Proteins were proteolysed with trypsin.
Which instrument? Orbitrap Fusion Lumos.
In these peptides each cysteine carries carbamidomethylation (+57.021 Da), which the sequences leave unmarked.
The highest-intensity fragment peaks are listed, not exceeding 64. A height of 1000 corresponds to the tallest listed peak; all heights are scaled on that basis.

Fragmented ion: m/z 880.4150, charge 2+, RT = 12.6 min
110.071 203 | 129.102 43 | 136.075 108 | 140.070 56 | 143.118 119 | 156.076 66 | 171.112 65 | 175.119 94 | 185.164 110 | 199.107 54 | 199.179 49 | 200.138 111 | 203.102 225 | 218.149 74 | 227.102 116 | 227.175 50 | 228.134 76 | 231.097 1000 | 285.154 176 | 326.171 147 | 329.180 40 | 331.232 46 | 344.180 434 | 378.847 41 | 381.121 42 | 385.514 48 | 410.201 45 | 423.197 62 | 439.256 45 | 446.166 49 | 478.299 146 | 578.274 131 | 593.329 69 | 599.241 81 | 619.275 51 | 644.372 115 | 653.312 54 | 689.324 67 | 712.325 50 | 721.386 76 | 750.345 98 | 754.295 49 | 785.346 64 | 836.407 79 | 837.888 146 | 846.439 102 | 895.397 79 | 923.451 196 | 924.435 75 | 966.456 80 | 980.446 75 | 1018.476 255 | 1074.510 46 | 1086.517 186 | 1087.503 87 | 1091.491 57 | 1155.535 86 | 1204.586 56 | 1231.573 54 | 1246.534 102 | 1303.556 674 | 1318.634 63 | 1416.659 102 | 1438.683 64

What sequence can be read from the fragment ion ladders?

The uncharged mass of the precursor at m/z 880.4150 (2+) is 1758.815 Da.

y series, read from the C-terminus, starting from water plus a proton (19.018):
y2 218.149: +199.131 = a gap, perhaps A + K
y3 331.232: +113.083 = L/I
y4 478.299: +147.067 = F
y5 593.329: +115.030 = D
y6 721.386: +128.057 = Q
y7 836.407: +115.021 = D
y8 923.451: +87.044 = S
y9 1086.517: +163.066 = Y
y10 1246.534: +160.017 = C(+57.02)
y11 1303.556: +57.022 = G
y12 1416.659: +113.103 = L/I
Between the last y ion and the whole peptide (MH+): 343.16 = a gap, left open

b ladder as read from the N-terminus, with a proton (1.007) as the base:
b2 231.097: +230.090 = a gap, perhaps E + T, or M + V
b3 344.180: +113.083 = L/I

The steps fix <230.090>LLGCYSDQDFL<199.131>, where a mass stands for residues that they leave open. L = Leu or Ile.

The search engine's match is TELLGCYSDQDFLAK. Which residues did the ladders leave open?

The gap of 230.090 is TE, calculated 230.090.
The gap of 199.131 is AK, calculated 199.132.
Total: 1758.813 Da calculated, 1758.815 Da from the precursor.

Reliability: confident, 99%
Assignments: b(2) (231.097), y(11) (1303.556), b(3) (344.180), a(2) (203.102), y(8) (923.451), y(9) (1086.517), b(3)-H2O (326.171), y(4) (478.299), int LG-CO (143.118), y(2)-H2O (200.138), immonium Y (136.075), y(12) (1416.659), y(10) (1246.534), y(7) (836.407), y(6) (721.386), y(2) (218.149), y(5) (593.329), int LG (171.112), int LL (227.175), int LL-CO (199.179), y(3) (331.232), y(7)-NH3++ (410.201), b(4)-H2O (439.256), y(1)-H2O (129.102), int GCY (381.121)